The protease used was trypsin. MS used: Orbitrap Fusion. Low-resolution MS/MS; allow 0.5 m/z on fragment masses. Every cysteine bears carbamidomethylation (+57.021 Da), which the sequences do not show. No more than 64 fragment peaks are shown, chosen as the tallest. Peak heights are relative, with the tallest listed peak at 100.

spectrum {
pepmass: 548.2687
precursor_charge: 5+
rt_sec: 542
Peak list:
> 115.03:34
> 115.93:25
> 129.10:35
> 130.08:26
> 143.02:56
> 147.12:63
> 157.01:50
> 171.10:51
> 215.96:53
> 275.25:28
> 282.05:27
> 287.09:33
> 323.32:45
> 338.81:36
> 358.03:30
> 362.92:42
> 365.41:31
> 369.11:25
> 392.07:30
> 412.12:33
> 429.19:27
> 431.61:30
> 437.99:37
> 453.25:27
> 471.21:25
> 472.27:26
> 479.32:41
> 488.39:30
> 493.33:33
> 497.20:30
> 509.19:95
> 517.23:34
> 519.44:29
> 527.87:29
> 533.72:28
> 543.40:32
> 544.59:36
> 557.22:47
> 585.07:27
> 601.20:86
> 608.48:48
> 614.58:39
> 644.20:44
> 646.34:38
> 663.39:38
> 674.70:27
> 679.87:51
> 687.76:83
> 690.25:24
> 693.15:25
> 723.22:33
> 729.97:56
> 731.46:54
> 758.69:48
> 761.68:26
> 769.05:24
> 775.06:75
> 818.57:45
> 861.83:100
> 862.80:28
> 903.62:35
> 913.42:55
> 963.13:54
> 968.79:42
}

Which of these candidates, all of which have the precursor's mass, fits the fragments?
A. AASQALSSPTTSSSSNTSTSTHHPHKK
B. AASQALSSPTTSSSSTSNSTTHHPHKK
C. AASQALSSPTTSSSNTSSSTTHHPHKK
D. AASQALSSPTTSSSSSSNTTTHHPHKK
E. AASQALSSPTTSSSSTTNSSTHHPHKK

Choice D, AASQALSSPTTSSSSSSNTTTHHPHKK. Matched b and y ions per candidate: 21 for A, 22 for B, 21 for C, 26 for D and 21 for E.

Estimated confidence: high, 99%
Interpreted peaks: 147.12 = y1+, 275.25 = y2+, 412.12 = y3+, 509.19 = y4+, 646.34 = y5+, 731.46 = y13++, 775.06 = y14++, 818.57 = y15++, 861.83 = y16++, 963.13 = y18++, 674.70 = y19+++, 143.02 = b2+, 358.03 = b4+, 429.19 = b5+, 129.10 = y1-H2O+, 115.03 = a2+, 544.59 = prec-H2O^5